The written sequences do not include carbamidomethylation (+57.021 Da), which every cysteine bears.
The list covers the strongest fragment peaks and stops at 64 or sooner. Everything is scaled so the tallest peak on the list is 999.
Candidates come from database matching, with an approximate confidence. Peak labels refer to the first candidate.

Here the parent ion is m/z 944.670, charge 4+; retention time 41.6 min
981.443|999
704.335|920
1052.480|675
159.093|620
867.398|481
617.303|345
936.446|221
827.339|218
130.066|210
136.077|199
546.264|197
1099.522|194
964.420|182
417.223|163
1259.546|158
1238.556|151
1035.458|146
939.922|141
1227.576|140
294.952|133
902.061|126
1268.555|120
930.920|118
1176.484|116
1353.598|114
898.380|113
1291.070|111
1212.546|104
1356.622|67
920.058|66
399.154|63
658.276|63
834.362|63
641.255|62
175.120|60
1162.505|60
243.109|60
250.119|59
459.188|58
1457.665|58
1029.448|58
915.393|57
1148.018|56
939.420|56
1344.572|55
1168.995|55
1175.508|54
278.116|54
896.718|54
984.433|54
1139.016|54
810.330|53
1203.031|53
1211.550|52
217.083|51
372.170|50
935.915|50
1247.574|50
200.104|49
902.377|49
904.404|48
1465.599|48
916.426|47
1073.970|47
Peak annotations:
* 981.443 = y8+
* 704.335 = y6+
* 1052.480 = y9+
* 159.093 = immonium W
* 867.398 = y7+
* 617.303 = y5+
* 136.077 = immonium Y
* 546.264 = y4+
* 964.420 = y8-NH3+
* 417.223 = y3+
* 1238.556 = y10+
* 1035.458 = y9-NH3+
* 1353.598 = y11+
* 175.120 = y1+
* 243.109 = int(QN)
* 250.119 = int(NY-CO)
* 1457.665 = b13-NH3+
* 278.116 = int(NY)
* 217.083 = int(SE)
* 372.170 = int(WAN)
* 200.104 = int(QA)
Proposed sequence: LVTGDRNNSSCRNYNKQASEQN[Deamidated]WANYSAEQNR
Estimated probability: 0.20
Other contenders: LVTGDRNNSSCRNYN[Deamidated]KQASEQNWANYSAEQNR - 0.15; LVTGDRNNSSCRNYNKQASEQ[Deamidated]NWANYSAEQNR - 0.15; LVTGDRNNSSCRNYNKQ[Deamidated]ASEQNWANYSAEQNR - 0.10

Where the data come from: The sample is from Homo sapiens. The digesting enzyme was trypsin. Fragmented by HCD.